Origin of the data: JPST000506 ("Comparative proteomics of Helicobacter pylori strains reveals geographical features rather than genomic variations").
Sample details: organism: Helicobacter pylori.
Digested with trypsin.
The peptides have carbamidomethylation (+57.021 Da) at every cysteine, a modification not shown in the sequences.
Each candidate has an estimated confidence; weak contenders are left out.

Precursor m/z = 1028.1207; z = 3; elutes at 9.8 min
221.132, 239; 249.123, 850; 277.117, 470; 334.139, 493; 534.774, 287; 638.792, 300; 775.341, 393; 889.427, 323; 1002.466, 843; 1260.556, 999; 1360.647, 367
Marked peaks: 775.341 y6, 1002.466 y8 +NL, 1260.556 y10 +EE, 277.117 b2 +FE, 334.139 b3 +G, 249.123 a2
Proposed peptides:
  FEGYDLSDIM[+15.9949]QGFGFVEENLTECTHK - 60%